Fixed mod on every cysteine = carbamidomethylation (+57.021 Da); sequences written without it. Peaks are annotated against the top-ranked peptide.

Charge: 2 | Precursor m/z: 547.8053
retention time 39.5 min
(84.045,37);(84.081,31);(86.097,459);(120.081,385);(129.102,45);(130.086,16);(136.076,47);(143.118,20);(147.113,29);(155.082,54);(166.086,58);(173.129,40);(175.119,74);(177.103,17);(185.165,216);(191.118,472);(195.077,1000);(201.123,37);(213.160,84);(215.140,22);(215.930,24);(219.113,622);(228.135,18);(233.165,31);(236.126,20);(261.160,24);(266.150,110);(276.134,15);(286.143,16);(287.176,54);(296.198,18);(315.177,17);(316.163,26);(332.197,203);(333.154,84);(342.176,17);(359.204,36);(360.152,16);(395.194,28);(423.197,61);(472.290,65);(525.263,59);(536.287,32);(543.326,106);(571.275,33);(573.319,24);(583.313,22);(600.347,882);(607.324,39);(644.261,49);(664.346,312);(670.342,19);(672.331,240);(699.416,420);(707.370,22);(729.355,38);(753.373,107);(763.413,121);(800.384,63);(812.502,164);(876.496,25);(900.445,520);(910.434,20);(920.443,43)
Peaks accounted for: 175.119 [y1] | 536.287 [y4] | 607.324 [y5] | 664.346 [y6] | 763.413 [y7] | 876.496 [y8] | 219.113 [b2] | 332.197 [b3] | 359.204 [y3-CH4SO] | 472.290 [y4-CH4SO] | 543.326 [y5-CH4SO] | 600.347 [y6-CH4SO] | 699.416 [y7-CH4SO] | 812.502 [y8-CH4SO] | 191.118 [a2] | 228.135 [internal-VGA] | 86.097 [imm(L/I)] | 120.081 [imm(F)]
Possible identities:
1. AFLVGALTM[Oxidation]R (prob. 99%)
Calculated monoisotopic mass: 1093.5954 Da
Error: +0.6 ppm
Backbone bonds with an ion: 6 of 9
Source protein: Cartilage intermediate layer protein 2 (Cilp2, D3Z7H8)
Position in protein: 719-728
Taxon: Mus musculus
Observed mass: 1093.596 Da

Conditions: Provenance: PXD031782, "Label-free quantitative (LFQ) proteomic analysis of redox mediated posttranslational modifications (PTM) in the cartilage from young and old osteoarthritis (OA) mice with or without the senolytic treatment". Material from Mus musculus was analysed. The sample: strain: C57BL/6; material: knee joint cartilage; health: osteoarthritis (anterior cruciate ligament transection). The proteins underwent trypsin digestion. Acquisition instrument: Q Exactive HF.